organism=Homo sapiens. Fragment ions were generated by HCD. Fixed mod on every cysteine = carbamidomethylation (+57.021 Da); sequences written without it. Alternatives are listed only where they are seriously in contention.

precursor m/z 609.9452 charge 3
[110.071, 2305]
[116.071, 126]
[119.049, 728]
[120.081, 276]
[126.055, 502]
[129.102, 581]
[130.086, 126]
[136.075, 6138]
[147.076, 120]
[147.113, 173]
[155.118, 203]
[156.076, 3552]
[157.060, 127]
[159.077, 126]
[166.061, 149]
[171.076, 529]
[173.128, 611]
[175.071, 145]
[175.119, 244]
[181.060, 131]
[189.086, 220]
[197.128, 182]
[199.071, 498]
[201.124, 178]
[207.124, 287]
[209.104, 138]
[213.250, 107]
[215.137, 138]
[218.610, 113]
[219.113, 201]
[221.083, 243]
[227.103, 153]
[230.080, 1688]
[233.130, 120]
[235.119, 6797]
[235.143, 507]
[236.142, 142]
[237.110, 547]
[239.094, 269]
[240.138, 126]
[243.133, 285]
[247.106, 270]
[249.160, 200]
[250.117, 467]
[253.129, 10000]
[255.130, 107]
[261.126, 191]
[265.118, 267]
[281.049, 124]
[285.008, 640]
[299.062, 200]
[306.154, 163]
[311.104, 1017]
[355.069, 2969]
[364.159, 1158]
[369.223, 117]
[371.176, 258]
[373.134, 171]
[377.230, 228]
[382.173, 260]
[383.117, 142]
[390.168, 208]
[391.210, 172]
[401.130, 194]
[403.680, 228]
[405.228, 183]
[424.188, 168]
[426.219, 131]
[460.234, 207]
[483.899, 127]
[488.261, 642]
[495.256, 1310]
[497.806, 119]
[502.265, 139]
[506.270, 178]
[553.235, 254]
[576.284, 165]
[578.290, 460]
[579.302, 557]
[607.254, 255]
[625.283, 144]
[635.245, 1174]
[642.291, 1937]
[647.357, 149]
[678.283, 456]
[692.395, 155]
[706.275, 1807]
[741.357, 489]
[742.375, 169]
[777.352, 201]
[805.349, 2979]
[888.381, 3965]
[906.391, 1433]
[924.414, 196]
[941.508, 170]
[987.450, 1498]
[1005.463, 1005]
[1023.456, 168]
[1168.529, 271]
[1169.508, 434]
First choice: ESDSPHAVTVYM[Oxidation]LEPH, probability 0.99
Mods: oxidation on M12; Elemental formula: C79H118N20O28S; Calculated monoisotopic mass: 1826.8145 Da; Error: -0.4 ppm; Share of listed intensity explained: 68%; Bonds covered: 8 of 15; Residues whose order the peaks leave open: E1-V8
Explained peaks:
253.129,y2
235.119,y2-H2O
136.075,Y immonium
156.076,y1
805.349,y6
110.071,H immonium
642.291,y5
706.275,b7-H2O
987.450,y8-H2O
906.391,b9-H2O
495.256,y4
635.245,b6-H2O
364.159,y3-H2O
311.104,internal-YM[Oxidation]
1005.463,y8
173.128,internal-VT-CO
199.071,b2-H2O
741.357,y6-CH4SO
578.290,y5-CH4SO
243.133,internal-LE
1168.529,b11-H2O
382.173,y3
553.235,internal-YM[Oxidation]LE
189.086,a2
390.168,internal-M[Oxidation]LE
924.414,b9
401.130,b4-H2O
261.126,internal-M[Oxidation]L
201.124,internal-VT
506.270,internal-PHAVT
1023.456,b10
424.188,internal-YM[Oxidation]L
306.154,internal-PHA
227.103,internal-EP
209.104,internal-HA
215.137,internal-LE-CO
233.130,internal-M[Oxidation]L-CO